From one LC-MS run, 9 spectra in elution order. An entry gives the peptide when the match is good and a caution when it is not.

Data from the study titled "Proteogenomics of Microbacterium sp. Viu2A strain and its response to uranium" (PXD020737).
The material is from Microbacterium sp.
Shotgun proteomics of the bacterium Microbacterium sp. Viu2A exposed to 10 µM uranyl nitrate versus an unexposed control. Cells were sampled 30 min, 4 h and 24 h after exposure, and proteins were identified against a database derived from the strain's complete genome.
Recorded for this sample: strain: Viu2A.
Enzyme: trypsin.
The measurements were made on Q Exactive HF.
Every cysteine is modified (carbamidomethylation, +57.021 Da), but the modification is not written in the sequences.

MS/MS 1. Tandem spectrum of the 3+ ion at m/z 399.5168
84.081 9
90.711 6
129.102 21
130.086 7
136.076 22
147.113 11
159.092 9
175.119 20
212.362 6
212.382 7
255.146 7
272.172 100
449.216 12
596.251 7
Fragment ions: y1+ +R (175.119); y2+ +P (272.172); b3+ +YRE (449.216); b4+ +M(+15.99) (596.251); y2-NH3+ (255.146); immonium Y (136.076)
ID: YREM(+15.99)VDDPR (99%)
Monoisotopic mass: 1195.5292 Da
Share of listed intensity explained: 69%

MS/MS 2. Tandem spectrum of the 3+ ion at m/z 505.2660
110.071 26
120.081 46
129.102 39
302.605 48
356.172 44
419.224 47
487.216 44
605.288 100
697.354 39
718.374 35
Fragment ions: y4+ (419.224); y6+ +GE (605.288); y7+ +L (718.374); b3+ +FAH (356.172); b4+ +M (487.216); b6+ +PL (697.354); y1-H2O+ (129.102); immonium H (110.071); immonium F (120.081)
ID: FAHMPLVLGETGNK (90%)
Monoisotopic mass: 1512.7759 Da
Share of listed intensity explained: 90%

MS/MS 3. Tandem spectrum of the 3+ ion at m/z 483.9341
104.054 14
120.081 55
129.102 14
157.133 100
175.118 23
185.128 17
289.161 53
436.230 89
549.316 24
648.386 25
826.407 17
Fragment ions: y1+ +R (175.118); y3+ +GG (289.161); y4+ +F (436.230); y5+ +L (549.316); y6+ +V (648.386); immonium M (104.054); immonium F (120.081)
ID: MDKQTVVVLFGGR (90%)
Monoisotopic mass: 1448.7810 Da
Share of listed intensity explained: 66%

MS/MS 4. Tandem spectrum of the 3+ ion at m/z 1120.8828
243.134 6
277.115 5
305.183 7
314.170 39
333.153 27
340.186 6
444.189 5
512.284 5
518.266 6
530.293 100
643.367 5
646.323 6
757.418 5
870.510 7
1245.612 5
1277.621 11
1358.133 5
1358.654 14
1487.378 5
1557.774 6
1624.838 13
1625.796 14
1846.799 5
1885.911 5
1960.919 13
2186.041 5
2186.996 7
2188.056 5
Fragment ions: y3+ +GTK (305.183); y5+ +PQ (530.293); y6+ +I (643.367); y7+ +N (757.418); y8+ +L (870.510); y11+ +YED (1277.621); y14+ +PHL (1624.838); y17+ +SSS (1885.911); b3+ +ALE (314.170); b5+ +FG (518.266); b6+ +Q (646.323); y5-H2O+ (512.284); int LE (243.134); int FGQ (333.153); int EPI (340.186)
ID: ALEFGQPEPIETYSSSPHLYEDLNIPQGTK (90%)
Monoisotopic mass: 3359.6198 Da
Share of listed intensity explained: 72%

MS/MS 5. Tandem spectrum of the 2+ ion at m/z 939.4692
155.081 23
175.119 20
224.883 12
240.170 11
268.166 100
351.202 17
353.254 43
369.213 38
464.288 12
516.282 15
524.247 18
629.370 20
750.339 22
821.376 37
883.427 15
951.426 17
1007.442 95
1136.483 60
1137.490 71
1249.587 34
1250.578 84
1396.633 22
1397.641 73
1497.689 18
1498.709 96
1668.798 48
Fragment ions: y1+ +R (175.119); y4+ +GYE (524.247); y6+ +PE (750.339); y7+ +A (821.376); y9+ +GE (1007.442); y10+ +E (1136.483); y11+ +L (1249.587); y12+ +F (1396.633); y13+ +T (1497.689); b3+ +IPG (268.166); b6+ +LTF (629.370); b5-H2O+ (464.288); a3+ (240.170); int PG (155.081); int PGLT (369.213); int PGLTF (516.282); y10+ isotope (1137.490)
ID: IPGLTFLEGEAPEGYER (99%)
Monoisotopic mass: 1876.9207 Da
Share of listed intensity explained: 60%

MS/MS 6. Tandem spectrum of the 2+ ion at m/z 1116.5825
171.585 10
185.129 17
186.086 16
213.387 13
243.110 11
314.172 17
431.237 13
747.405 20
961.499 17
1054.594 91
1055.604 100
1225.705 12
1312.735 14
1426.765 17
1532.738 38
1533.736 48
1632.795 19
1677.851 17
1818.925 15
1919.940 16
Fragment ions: y4+ (431.237); y10+ (1054.594); y14+ (1426.765); b2+ +LA (185.129); b3+ +E (314.172); y10+ isotope (1055.604)
ID: LAELESYDSGLPITQALGQAR (90%)
Monoisotopic mass: 2231.1434 Da
Share of listed intensity explained: 49%

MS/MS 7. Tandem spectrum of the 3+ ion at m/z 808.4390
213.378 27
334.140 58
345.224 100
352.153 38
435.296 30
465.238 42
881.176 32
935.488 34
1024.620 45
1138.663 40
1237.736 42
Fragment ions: y3+ +GLR (345.224); y10+ (1024.620); y11+ +N (1138.663); y12+ +V (1237.736); b3+ +TSY (352.153); b4+ +L (465.238); b3-H2O+ (334.140)
ID: TSYLLAGGGTAGHVNPLLAVADGLR (90%)
Monoisotopic mass: 2422.2969 Da
Share of listed intensity explained: 75%

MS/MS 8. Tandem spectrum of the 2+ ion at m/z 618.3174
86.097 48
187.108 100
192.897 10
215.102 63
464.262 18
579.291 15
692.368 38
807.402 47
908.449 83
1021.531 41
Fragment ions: y4+ (464.262); y5+ +D (579.291); y6+ +L (692.368); y7+ +D (807.402); y8+ +T (908.449); y9+ +L (1021.531); b2+ +DV (215.102); a2+ (187.108); immonium L/I (86.097)
ID: DVLTDLDAAFR (99%)
Monoisotopic mass: 1234.6194 Da
Share of listed intensity explained: 98%

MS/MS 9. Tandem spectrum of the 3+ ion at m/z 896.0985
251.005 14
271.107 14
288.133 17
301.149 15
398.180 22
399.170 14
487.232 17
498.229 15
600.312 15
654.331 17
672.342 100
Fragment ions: y5+ (672.342); b2+ +WT (288.133); b4+ +QA (487.232); b5+ +I (600.312); y5-H2O+ (654.331); b3-H2O+ (398.180); b3-NH3+ (399.170); int TQA (301.149); int DPER (498.229)
ID: WTQAILDLM(+15.99)QAVDDSVPDPERDR (60%)